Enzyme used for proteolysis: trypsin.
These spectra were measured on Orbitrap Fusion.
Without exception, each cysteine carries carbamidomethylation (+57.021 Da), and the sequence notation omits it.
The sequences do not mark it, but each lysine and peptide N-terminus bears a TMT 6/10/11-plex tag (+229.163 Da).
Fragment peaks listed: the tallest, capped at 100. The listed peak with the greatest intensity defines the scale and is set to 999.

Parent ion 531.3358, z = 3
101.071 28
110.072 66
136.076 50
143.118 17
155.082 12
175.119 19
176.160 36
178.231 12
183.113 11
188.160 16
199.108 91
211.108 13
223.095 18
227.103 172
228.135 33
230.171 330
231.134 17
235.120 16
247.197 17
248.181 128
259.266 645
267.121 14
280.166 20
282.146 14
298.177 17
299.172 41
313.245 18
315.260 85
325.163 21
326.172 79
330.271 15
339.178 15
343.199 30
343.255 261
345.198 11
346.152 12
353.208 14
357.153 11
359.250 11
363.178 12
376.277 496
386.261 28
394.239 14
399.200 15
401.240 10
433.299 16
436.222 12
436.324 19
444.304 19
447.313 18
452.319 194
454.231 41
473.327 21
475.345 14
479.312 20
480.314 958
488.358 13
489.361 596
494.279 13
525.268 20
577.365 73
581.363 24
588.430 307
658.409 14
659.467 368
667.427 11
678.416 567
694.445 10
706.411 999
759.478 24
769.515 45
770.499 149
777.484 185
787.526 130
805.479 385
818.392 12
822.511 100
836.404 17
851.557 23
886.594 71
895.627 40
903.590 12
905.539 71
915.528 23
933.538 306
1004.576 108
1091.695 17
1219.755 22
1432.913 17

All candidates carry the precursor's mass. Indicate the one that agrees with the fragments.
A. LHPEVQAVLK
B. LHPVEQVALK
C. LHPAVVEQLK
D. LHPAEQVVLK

Choice A, LHPEVQAVLK. Ion types: b and y; matched: 13 for A, 9 for B, 5 for C and 7 for D.

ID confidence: 99%
Fragment annotation: 376.28 y1 | 489.36 y2 | 588.43 y3 | 659.47 y4 | 787.53 y5 | 886.59 y6 | 343.26 b1 | 480.31 b2 | 577.37 b3 | 706.41 b4 | 805.48 b5 | 933.54 b6 | 1004.58 b7 | 359.25 y1-NH3 | 770.50 y5-NH3 | 394.24 b5-H2O++ | 915.53 b6-H2O | 494.28 b7-NH3++ | 315.26 a1 | 452.32 a2 | 678.42 a4 | 777.48 a5 | 905.54 a6 | 199.11 PE-CO internal | 227.10 PE internal | 228.14 VQ internal | 235.12 HP internal | 299.17 VQA internal | 326.17 PEV internal | 454.23 PEVQ internal | 525.27 PEVQA internal | 101.07 immonium Q | 110.07 immonium H | 230.17 intact tag